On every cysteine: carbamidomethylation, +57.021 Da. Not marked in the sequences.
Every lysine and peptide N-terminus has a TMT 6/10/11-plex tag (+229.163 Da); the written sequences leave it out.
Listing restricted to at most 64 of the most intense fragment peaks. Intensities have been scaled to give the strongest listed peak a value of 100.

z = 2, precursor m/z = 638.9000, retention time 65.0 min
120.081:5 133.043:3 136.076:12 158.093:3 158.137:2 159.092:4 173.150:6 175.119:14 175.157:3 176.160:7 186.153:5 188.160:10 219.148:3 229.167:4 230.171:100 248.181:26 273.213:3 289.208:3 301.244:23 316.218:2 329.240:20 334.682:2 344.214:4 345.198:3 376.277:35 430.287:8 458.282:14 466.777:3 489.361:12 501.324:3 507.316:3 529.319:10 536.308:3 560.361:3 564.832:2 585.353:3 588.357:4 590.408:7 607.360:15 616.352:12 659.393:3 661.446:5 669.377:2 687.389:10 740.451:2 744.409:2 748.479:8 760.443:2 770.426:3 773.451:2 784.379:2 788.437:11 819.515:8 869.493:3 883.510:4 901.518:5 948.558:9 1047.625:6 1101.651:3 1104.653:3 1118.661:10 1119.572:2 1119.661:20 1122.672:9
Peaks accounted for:
y1 376.277
y2 489.361
y3 590.408
y4 661.446
y5 748.479
y6 819.515
y7 948.558
b1 329.240
b2 458.282
b3 529.319
b4 616.352
b5 687.389
b6 788.437
b7 901.518
b5-H2O 669.377
b6-H2O 770.426
b7-H2O 883.510
a1 301.244
a2 430.287
a3 501.324
a4 588.357
a5 659.393
a6 760.443
intact tag 230.171
Peptide candidates:
#1 VEASATLK [99%]
Modifications: only the fixed ones; Chemical formula: C51[13C]8H103N11[15N]2O17; Precursor error: +4.0 ppm; Explained intensity: 59%; Cleavages seen: 7 of 7; Source protein: Caskin-1 (Caskin1, Q6P9K8); Location: 1120-1127; Taxon: Mus musculus; Measured neutral mass: 1275.785 Da; Residues whose order the peaks leave open: none

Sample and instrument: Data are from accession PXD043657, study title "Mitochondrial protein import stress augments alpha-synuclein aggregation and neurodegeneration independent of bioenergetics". The sample analysed here came from Mus musculus. Triton X-100 insoluble spinal cord fraction, EasyPep trypsin/Lys-C digestion, TMT labelling, pooled, high-pH reversed-phase fractionation into 8 fractions, 135 min nanoLC gradient, Orbitrap Fusion Lumos, MS2 at 50k resolution. Peptides were produced with trypsin as the protease. Tandem mass spectra were obtained on Orbitrap Fusion Lumos.